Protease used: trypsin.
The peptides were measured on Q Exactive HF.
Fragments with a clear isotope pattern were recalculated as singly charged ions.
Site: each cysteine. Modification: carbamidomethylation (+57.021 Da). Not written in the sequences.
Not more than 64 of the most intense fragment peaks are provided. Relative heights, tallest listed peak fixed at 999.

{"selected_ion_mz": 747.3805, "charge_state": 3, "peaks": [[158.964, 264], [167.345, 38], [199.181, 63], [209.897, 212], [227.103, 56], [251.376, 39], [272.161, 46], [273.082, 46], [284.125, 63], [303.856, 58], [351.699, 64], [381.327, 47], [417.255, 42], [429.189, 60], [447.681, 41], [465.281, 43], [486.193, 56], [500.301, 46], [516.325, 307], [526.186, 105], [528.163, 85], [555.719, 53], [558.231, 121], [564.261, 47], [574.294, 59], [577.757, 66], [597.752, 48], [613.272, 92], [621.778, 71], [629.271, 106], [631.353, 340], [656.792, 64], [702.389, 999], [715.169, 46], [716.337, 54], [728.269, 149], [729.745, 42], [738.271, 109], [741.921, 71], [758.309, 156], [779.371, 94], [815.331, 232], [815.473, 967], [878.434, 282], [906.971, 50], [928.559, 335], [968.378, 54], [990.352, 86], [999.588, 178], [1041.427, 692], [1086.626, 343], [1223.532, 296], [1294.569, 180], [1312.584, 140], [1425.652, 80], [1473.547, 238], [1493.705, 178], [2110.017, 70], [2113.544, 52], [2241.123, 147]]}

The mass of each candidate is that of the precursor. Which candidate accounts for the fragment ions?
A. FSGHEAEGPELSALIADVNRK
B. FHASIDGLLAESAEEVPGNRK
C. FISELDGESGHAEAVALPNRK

The answer is FSGHEAEGPELSALIADVNRK, option A. A count of matched b and y ions gives 21 for A, 1 for B and 1 for C.

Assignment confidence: 99%
Matched peaks:
* 417.255 = y3+
* 516.325 = y4+
* 631.353 = y5+
* 702.389 = y6+
* 351.699 = y6++
* 815.473 = y7+
* 928.559 = y8+
* 999.588 = y9+
* 500.301 = y9++
* 1086.626 = y10+
* 741.921 = y14++
* 429.189 = b4+
* 558.231 = b5+
* 629.271 = b6+
* 758.309 = b7+
* 815.331 = b8+
* 1041.427 = b10+
* 577.757 = b11++
* 1312.584 = b13+
* 656.792 = b13++
* 1425.652 = b14+
* 1223.532 = b12-H2O+
* 1294.569 = b13-H2O+
* 227.103 = int PE
* 272.161 = int LSA
* 284.125 = int EGP